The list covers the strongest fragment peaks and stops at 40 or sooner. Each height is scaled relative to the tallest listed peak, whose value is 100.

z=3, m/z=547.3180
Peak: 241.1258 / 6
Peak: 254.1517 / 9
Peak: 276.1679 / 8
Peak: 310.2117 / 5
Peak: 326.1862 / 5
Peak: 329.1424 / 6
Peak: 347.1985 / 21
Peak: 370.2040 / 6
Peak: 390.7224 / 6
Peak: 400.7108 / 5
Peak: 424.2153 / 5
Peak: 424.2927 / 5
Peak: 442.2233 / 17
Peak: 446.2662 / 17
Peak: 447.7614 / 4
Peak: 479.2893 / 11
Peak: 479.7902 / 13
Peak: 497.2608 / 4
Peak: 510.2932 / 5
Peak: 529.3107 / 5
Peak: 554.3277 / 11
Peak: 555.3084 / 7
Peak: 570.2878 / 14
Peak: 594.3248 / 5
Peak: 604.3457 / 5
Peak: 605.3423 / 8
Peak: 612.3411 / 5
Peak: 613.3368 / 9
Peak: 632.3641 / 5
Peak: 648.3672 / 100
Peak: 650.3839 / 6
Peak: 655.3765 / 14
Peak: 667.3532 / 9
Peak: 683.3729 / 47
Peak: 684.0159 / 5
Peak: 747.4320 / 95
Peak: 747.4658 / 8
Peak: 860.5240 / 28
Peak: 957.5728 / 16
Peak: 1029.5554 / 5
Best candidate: LQAEIGAPIVTTVATR [confident]
Elemental formula: C72H126N20O23; Calculated mass: 1638.9305 Da; Precursor mass error: +1.0 ppm; Explained intensity: 75%; Backbone bonds with an ion: 10 of 15; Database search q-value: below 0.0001; Protein's organism: Caulobacter vibrioides; Measured neutral mass: 1638.932 Da
Labelled peaks: y6 at 648.3672, y7 at 747.4320, b7 at 683.3729, y8 at 860.5240, y3 at 347.1985, b4 at 442.2233, y4 at 446.2662, y9 at 957.5728, y13-H2O++ at 655.3765, y9++ isotope at 479.7902, y9++ at 479.2893, y2 at 276.1679, b5 at 555.3084, QAE internal at 329.1424, y5-H2O at 529.3107, b6 at 612.3411, PIV internal at 310.2117, b4-H2O at 424.2153, b6-H2O at 594.3248

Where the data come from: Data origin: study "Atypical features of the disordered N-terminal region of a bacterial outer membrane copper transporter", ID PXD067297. The origin of the sample is Caulobacter vibrioides NA1000. Experimental condition: strain: NA1000; medium: PYE. Proteolysis: trypsin. The mass spectrometer was timsTOF Pro.